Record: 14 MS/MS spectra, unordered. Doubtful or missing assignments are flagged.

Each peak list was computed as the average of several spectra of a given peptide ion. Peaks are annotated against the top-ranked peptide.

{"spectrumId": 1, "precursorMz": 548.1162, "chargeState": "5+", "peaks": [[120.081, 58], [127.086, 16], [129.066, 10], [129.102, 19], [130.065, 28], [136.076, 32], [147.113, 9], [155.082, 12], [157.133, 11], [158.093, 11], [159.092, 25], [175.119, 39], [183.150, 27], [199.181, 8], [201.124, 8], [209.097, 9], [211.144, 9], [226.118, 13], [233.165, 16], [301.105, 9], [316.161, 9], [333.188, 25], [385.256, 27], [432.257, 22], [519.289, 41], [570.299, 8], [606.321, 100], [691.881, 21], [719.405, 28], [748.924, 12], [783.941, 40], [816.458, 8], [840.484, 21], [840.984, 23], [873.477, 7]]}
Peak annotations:
mz,ion
127.086,internal-GP-28
129.066,internal-AG
155.082,internal-GP
158.093,y1-17
175.119,y1
183.150,internal-PL-28
201.124,internal-LS
211.144,internal-PL
226.118,internal-AGP
316.161,y3-17
333.188,y3
432.257,y4
519.289,y5
606.321,y6
691.881,b13^2
719.405,y7
783.941,b15^2
816.458,y8
840.484,b16^2
840.984,b16^2 isotope
873.477,y9
Best match: LGVEHLVALGHQQIALLAGPLSSVSAR [90%]
Mods: none; Molecular formula: C122H206N36O35; Matched intensity: 64%; Backbone bonds with an ion: 11 of 26

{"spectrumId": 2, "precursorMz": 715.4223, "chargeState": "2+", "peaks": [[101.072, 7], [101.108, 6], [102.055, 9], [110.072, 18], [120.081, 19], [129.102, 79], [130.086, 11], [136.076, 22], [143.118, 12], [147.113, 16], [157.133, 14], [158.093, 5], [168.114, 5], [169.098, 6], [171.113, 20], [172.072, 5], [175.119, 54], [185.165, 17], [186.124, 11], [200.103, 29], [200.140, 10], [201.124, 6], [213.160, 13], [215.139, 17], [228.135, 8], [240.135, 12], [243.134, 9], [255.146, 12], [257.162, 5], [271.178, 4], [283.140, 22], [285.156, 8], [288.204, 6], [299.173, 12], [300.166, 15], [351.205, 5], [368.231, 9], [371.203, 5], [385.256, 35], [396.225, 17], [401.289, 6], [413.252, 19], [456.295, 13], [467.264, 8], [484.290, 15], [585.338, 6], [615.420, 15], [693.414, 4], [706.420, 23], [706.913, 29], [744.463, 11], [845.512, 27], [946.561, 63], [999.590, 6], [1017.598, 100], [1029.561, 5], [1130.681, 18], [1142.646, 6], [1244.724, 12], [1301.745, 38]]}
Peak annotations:
mz,ion
101.108,a1
102.055,imm. E
158.093,y1-17
168.114,b2-18
169.098,b2-17
172.072,internal-GN
175.119,y1
186.124,b2
200.140,internal-NI-28
215.139,internal-TL
228.135,internal-NI
271.178,y2-17
283.140,b3-17
285.156,internal-GNI
288.204,y2
299.173,internal-NIA
300.166,b3
385.256,a4
396.225,b4-17
401.289,y3
413.252,b4
456.295,a5
467.264,b5-17
484.290,b5
585.338,b6
615.420,y5
706.420,prec-18^2
706.913,prec-17^2
744.463,y6
845.512,y7
946.561,y8
999.590,y9-18
1017.598,y9
1029.561,b10
1130.681,y10
1142.646,b11
1244.724,y11
1301.745,y12
Best match: KGNIATTETLLIR [99%]
Mods: none; Molecular formula: C62H112N18O20; Matched intensity: 66%; Backbone bonds with an ion: 11 of 12

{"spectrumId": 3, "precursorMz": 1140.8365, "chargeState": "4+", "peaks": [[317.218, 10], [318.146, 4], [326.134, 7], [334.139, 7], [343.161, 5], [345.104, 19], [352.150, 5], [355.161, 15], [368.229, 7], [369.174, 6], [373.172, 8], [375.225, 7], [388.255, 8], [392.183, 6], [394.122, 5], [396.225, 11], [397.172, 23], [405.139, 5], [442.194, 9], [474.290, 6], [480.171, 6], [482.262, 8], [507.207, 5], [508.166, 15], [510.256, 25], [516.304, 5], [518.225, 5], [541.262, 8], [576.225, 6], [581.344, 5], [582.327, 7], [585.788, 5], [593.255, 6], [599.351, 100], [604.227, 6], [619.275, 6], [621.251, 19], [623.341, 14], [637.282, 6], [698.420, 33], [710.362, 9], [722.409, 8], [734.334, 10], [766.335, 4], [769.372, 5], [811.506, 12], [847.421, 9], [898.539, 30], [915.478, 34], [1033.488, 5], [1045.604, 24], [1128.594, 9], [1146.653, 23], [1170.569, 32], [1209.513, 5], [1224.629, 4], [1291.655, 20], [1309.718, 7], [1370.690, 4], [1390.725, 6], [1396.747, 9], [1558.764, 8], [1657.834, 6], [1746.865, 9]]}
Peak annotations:
mz,ion
375.225,y3
474.290,y4
915.478,y8
1128.594,y10
1291.655,y11
1390.725,y12
Best match: LELPAIVGTGSVTSQVKN[+0.9840]DDYLILDAVN[+0.9840]NQVYVNPTNEVIDK [20%]; alternatively LELPAIVGTGSVTSQVKN[+0.9840]DDYLILDAVNN[+0.9840]QVYVNPTNEVIDK [20%]; alternatively LELPAIVGTGSVTSQVKNDDYLILDAVN[+0.9840]N[+0.9840]QVYVNPTNEVIDK [20%]

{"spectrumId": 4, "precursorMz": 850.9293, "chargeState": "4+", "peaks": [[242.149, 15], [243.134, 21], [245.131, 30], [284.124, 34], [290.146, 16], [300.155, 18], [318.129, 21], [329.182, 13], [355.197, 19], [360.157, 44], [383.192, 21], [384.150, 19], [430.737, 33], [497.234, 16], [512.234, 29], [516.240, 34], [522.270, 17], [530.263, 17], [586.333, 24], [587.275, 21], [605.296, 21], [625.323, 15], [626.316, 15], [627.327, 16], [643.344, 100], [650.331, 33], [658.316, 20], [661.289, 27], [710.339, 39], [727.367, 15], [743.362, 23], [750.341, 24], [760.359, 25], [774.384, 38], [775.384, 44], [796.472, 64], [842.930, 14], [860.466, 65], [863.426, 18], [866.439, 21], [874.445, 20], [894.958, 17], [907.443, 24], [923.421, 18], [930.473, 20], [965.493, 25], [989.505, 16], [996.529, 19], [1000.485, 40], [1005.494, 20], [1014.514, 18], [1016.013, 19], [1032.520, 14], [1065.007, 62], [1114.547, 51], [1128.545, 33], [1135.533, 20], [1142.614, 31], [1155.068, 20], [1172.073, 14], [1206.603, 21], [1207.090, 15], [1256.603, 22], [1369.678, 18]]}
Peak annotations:
mz,ion
243.134,b2
329.182,internal-QTV
430.737,y7^2
522.270,y4
586.333,y5-64
605.296,b15^3
650.331,y5
710.339,b17^3
727.367,b6
743.362,b18^3
796.472,y7-64
842.930,y14-17^2
860.466,y7
907.443,b15^2
989.505,y8
1000.485,b16^2
1065.007,b17^2
1114.547,b18^2
1206.603,b20^2
1207.090,b20^2 isotope
Best match: LEVNRDHLLDELDHNWEVLAEPIQTVM[+15.9949]R [90%]
Mods: oxidation on M27; Molecular formula: C148H234N42O48S; Matched intensity: 36%; Backbone bonds with an ion: 10 of 27

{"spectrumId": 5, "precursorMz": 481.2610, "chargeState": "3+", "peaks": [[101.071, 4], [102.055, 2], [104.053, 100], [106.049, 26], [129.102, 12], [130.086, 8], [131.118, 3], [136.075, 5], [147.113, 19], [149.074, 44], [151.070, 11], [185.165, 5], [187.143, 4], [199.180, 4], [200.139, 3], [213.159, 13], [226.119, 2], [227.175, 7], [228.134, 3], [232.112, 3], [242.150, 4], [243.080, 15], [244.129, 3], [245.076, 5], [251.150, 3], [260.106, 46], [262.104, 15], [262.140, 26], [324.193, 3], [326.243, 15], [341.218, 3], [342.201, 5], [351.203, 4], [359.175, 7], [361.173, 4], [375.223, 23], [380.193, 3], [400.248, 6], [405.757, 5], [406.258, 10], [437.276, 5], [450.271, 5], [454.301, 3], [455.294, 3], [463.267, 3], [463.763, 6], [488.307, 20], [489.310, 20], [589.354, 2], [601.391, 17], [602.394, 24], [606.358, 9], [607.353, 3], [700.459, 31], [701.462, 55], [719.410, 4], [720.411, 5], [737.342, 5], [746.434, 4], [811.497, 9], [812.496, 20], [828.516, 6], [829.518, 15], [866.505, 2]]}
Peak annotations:
mz,ion
102.055,imm. E
129.102,y1-18
130.086,y1-17
147.113,y1
251.150,b2
351.203,y3
380.193,b3
450.271,y4
606.358,y6
607.353,y6 isotope
737.342,b6
Best match: LHELDEVGVVGFK [90%]
Mods: none; Molecular formula: C66H104N16O20; Matched intensity: 10%; Backbone bonds with an ion: 7 of 12

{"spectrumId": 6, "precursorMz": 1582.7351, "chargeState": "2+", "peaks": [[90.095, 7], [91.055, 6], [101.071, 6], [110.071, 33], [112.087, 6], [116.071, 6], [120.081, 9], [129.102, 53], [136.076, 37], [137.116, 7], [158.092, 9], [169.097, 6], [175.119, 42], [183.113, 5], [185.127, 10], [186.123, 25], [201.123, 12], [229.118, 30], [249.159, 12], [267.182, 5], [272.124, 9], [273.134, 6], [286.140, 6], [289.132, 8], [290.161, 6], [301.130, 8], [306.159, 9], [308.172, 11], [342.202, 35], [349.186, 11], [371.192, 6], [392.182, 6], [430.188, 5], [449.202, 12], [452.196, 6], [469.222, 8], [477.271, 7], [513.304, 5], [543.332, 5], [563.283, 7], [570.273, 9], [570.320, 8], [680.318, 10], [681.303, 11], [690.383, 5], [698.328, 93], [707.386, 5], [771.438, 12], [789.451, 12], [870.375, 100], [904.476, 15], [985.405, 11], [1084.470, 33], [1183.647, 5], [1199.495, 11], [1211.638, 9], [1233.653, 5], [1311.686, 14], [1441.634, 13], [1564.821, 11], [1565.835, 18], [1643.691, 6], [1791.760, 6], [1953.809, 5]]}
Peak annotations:
mz,ion
101.071,imm. Q
110.071,imm. H
112.087,imm. R-17
120.081,imm. F
136.076,imm. Y
158.092,y1-17
175.119,y1
186.123,internal-GK
201.123,a2
229.118,b2
272.124,internal-VDG
273.134,internal-HY-28
286.140,internal-DGL
289.132,y2-17
301.130,internal-HY
306.159,y2
308.172,internal-GLH
342.202,b3
349.186,internal-YGK
392.182,internal-DLY
449.202,internal-DLYG
452.196,y3-17
469.222,y3
570.273,y4
680.318,y5-18
681.303,y5-17
690.383,b6
698.328,y5
771.438,b7-18
789.451,b7
870.375,y7
904.476,b8
985.405,y8
1084.470,y9
1183.647,a11
1199.495,y10
1211.638,b11
1441.634,y12
1643.691,y14
1953.809,y16
Best match: LDLYGKVDGLHYFSDNKDVDGDQTYMR [99%]
Mods: none; Molecular formula: C139H206N36O47S; Matched intensity: 76%; Backbone bonds with an ion: 17 of 26

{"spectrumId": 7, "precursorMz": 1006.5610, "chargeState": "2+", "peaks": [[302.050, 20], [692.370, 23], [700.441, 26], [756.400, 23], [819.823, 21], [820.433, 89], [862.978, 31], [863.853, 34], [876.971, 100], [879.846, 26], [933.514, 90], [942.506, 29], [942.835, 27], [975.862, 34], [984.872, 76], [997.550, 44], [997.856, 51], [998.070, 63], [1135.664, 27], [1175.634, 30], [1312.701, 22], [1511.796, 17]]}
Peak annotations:
mz,ion
692.370,b13^2
700.441,y6
756.400,b14^2
820.433,b15^2
862.978,y15-18^2
876.971,b16^2
933.514,b17^2
1135.664,y10
1175.634,b11
1312.701,b12
1511.796,b14
Best match: LGVAHRQDAVQHAQQLLK [90%]
Mods: none; Molecular formula: C87H146N30O25; Matched intensity: 53%; Backbone bonds with an ion: 8 of 17

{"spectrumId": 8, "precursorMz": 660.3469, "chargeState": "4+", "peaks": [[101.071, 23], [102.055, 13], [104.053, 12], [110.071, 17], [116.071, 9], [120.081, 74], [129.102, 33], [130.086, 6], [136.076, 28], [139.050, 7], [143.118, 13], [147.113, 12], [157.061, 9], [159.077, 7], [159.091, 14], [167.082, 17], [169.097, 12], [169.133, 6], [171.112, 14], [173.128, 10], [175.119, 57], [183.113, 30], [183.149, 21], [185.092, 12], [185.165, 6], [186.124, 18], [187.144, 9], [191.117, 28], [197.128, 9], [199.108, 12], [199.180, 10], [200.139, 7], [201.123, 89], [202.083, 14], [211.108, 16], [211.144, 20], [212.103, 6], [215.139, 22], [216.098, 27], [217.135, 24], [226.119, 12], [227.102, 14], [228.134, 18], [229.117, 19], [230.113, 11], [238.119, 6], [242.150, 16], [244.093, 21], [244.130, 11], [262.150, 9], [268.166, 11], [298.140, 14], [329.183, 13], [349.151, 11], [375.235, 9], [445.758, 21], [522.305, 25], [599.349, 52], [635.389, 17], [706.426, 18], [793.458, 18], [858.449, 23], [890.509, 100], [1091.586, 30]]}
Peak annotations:
mz,ion
101.071,imm. Q
102.055,imm. E
104.053,imm. M
120.081,imm. F
143.118,a2
171.112,b2
175.119,y1
262.150,y2
375.235,y3
445.758,y8^2
522.305,y4
635.389,y5
706.426,y6
793.458,y7
890.509,y8
1091.586,y10
Best match: LGVFAM[+15.9949]TEQGLREVSNPSAIFLSR [90%]
Mods: oxidation on M6; Molecular formula: C116H188N32O36S; Matched intensity: 36%; Backbone bonds with an ion: 10 of 23

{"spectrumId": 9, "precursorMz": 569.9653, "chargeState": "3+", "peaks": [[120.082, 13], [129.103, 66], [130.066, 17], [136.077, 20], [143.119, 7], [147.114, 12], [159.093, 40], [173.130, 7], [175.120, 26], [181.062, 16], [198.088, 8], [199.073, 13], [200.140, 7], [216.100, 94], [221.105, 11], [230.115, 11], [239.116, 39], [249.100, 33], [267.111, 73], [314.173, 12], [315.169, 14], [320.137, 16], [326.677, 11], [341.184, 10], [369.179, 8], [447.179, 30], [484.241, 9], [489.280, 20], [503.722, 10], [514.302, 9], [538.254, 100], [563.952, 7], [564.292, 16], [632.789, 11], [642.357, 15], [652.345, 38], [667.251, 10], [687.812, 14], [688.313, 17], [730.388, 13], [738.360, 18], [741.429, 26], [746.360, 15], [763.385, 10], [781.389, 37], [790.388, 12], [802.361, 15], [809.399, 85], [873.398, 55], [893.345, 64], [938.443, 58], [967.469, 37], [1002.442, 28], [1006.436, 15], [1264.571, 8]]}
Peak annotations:
mz,ion
136.077,imm. Y
159.093,imm. W
175.120,y1
315.169,internal-GKE
326.677,y5^2
484.241,y7^2
489.280,y4
514.302,b5
564.292,prec-17^3
642.357,b6
652.345,y5
741.429,b7
763.385,y6-18
781.389,y6
967.469,y7
Best match: KGTVQQVWEYGKER [99%]
Mods: none; Molecular formula: C76H118N22O23; Matched intensity: 24%; Backbone bonds with an ion: 7 of 13

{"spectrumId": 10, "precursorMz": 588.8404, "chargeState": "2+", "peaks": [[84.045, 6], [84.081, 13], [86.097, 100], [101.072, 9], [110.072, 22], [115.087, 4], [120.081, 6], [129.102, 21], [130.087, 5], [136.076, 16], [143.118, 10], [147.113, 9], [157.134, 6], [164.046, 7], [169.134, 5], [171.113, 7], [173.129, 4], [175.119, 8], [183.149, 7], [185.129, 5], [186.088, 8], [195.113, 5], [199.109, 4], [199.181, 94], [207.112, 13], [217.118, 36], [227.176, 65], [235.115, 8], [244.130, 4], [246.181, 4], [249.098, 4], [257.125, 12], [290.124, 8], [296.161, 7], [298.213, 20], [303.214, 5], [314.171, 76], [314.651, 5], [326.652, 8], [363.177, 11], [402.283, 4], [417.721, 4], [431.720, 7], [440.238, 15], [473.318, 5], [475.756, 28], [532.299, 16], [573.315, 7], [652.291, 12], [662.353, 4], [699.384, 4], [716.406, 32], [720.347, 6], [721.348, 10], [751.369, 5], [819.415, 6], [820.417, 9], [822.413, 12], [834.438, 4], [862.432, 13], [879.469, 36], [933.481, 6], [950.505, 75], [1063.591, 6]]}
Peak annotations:
mz,ion
84.045,imm. E-18
84.081,imm. K-17
86.097,imm. L/I
129.102,y1-18
130.087,y1-17
136.076,imm. Y
143.118,internal-AV-28
147.113,y1
157.134,internal-LA-28
171.113,internal-AV
185.129,internal-LA
186.088,internal-NA
199.181,a2
227.176,b2
298.213,b3
303.214,y2
402.283,y3
440.238,y7^2
473.318,y4
475.756,y8^2
532.299,y9^2
699.384,y6-17
716.406,y6
879.469,y7
933.481,y8-17
950.505,y8
1063.591,y9
Best match: LLAYENAVRK [99%]
Mods: none; Molecular formula: C53H89N15O15; Matched intensity: 62%; Backbone bonds with an ion: 8 of 9

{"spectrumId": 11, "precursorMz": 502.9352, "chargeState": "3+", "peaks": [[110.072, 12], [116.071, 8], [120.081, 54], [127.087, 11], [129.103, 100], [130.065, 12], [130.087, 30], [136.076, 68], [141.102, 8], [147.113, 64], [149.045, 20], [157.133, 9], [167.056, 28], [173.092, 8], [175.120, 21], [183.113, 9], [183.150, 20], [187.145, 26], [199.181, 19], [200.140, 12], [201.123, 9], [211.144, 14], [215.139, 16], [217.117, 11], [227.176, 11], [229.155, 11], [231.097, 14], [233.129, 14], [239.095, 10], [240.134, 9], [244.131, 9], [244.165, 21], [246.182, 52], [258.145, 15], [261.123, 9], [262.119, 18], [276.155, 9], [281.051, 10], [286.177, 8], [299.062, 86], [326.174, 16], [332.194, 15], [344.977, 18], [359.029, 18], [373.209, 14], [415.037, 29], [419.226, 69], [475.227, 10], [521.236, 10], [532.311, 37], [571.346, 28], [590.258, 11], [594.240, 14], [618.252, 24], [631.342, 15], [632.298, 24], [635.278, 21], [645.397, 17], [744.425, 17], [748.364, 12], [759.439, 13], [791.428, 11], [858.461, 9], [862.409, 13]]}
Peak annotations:
mz,ion
129.103,y1-18
130.087,y1-17
136.076,imm. Y
147.113,y1
258.145,y2-17
261.123,b4^2
332.194,y3
419.226,y4
521.236,b4
532.311,y5
618.252,b5-17
635.278,b5
645.397,y6
748.364,b6
759.439,y7
862.409,b7
Best match: KYNDNLNLLSGQK [99%]
Mods: none; Molecular formula: C65H107N19O22; Matched intensity: 38%; Backbone bonds with an ion: 8 of 12

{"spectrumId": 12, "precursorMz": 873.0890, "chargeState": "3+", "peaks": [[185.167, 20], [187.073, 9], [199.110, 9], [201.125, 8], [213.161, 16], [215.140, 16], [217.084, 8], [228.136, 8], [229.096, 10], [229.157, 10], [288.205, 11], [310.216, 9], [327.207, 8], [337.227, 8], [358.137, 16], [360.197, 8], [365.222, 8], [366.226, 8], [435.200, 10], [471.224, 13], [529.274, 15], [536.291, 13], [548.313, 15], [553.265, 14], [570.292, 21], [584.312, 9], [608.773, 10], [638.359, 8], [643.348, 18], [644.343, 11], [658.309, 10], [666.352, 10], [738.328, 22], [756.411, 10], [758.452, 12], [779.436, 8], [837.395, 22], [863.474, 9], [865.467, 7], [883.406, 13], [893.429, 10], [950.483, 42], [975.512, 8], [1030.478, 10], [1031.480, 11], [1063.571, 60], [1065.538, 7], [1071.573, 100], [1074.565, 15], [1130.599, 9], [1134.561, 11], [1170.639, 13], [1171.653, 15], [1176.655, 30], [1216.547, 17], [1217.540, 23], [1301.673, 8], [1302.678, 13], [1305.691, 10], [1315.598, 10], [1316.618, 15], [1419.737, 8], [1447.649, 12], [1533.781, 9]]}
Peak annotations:
mz,ion
288.205,y2
536.291,y9^2
756.411,y13-18^2
1031.480,b8
1071.573,y9
1170.639,y10
1171.653,y10 isotope
1217.540,b10
1301.673,y11
1316.618,b11
1447.649,b12
Best match: LHN[+0.9840]M[+15.9949]EELFGEVMVPTEEVVEIR [90%]
Mods: deamidation on N3 and oxidation on M4; Molecular formula: C114H181N27O39S2; Matched intensity: 25%; Backbone bonds with an ion: 6 of 21

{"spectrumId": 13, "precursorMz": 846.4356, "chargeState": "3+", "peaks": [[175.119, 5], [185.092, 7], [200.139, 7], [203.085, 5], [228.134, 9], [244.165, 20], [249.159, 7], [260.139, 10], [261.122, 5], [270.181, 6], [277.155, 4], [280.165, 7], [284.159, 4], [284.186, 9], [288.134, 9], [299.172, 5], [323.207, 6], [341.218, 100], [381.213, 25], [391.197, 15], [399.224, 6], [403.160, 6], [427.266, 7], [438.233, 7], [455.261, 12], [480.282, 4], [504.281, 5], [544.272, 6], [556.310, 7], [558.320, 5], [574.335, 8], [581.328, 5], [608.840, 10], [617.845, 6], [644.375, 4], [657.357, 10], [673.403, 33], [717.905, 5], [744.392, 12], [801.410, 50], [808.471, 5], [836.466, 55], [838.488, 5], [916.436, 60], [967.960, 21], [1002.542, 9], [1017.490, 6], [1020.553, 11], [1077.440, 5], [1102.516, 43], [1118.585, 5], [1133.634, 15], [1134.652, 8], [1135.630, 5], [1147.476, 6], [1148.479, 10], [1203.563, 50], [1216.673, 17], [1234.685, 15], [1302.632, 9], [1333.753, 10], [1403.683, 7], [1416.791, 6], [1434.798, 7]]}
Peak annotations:
mz,ion
185.092,internal-PS
244.165,y2
260.139,internal-TW-28
261.122,internal-YP
288.134,internal-TW
299.172,internal-QGL
323.207,y3-18
341.218,y3
399.224,internal-PSLT
403.160,internal-TWD
427.266,b4
438.233,y4-18
558.320,b10-18^2
574.335,b5
608.840,b11-18^2
617.845,b11^2
673.403,b6
717.905,b13^2
808.471,a7
836.466,b7
1002.542,b9-18
1020.553,b9
1133.634,b10
1134.652,b10 isotope
1216.673,b11-18
1234.685,b11
1333.753,b12
1416.791,b13-18
1434.798,b13
Best match: KQGLFVYPSLTVTWDGSTTN[+0.9840]PPK [99%]
Mods: deamidation on N20; Molecular formula: C117H177N27O36; Matched intensity: 48%; Backbone bonds with an ion: 11 of 22

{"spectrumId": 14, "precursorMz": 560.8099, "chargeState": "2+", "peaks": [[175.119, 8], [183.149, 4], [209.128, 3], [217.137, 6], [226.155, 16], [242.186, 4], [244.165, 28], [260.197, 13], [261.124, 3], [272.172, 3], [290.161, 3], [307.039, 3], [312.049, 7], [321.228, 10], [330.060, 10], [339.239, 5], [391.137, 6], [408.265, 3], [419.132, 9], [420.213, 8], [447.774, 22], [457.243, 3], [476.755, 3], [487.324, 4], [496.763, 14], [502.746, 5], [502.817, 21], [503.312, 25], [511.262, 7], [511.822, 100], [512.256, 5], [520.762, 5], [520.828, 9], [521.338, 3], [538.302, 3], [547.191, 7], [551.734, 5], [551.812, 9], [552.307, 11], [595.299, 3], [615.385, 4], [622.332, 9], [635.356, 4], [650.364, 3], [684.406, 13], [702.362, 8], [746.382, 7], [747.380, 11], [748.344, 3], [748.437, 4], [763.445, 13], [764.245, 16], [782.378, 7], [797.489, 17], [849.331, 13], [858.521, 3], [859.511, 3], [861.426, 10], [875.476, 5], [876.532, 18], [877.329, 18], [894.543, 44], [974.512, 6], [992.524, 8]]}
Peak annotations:
mz,ion
209.128,b2-17
226.155,b2
242.186,y2-18
244.165,y5^2
260.197,y2
321.228,b3-18
339.239,b3
408.265,b4-98
447.774,y9-98^2
487.324,y5
496.763,y9^2
511.822,prec-98^2
551.812,prec-18^2
552.307,prec-18^2 isotope
615.385,y6
650.364,b7-98
684.406,y7-98
748.344,b7
763.445,b8-98
782.378,y7
797.489,y8-98
861.426,b8
876.532,b9-98
894.543,y9-98
974.512,b9
992.524,y9
Best match: KPIS[+79.9663]QGGLLK [99%]
Mods: phosphorylation on S4; Molecular formula: C47H86N13O16P; Matched intensity: 59%; Backbone bonds with an ion: 8 of 9

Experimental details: The sample derives from Escherichia coli. Note that fragmentation was by HCD.